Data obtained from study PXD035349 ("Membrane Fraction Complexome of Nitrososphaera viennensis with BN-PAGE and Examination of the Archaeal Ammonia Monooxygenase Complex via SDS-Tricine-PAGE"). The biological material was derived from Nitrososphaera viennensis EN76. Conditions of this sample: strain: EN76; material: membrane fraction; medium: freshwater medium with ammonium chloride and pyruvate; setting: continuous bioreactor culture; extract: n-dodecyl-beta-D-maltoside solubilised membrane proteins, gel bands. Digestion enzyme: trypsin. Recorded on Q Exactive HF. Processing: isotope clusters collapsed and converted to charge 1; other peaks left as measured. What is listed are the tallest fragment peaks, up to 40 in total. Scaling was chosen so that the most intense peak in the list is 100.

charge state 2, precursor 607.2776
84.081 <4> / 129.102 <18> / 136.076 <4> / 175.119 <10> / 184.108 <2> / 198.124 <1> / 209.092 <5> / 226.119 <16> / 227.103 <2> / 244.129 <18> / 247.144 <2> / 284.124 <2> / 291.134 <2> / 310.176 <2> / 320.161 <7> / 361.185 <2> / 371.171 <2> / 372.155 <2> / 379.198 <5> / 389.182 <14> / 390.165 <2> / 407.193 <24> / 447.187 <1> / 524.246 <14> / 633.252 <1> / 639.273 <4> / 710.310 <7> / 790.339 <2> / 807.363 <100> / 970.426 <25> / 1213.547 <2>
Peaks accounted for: y1 +R (175.119); y3 +AD (361.185); y4 +Y (524.246); y5 +D (639.273); y6 +A (710.310); y7 +P (807.363); y8 +Y (970.426); b2 +DK (244.129); b3 +Y (407.193); y7-NH3 (790.339); b2-H2O (226.119); b2-NH3 (227.103); b3-H2O (389.182); b3-NH3 (390.165); a3 (379.198); parent (1213.547); int. PAD (284.124); int. YPAD (447.187); int. PADYAD (633.252); imm(K-NH3) (84.081); imm(Y) (136.076)
Top hit: DKYPADYADR - confident, 99%
PTMs: none
Monoisotopic mass: 1212.5411 Da
Precursor mass error: -0.4 ppm
Explained intensity: 85%
Backbone bonds with an ion: 7 of 9
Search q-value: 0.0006
Species: Nitrososphaera viennensis
Neutral mass: 1212.541 Da
Termini: one end was not made by the enzyme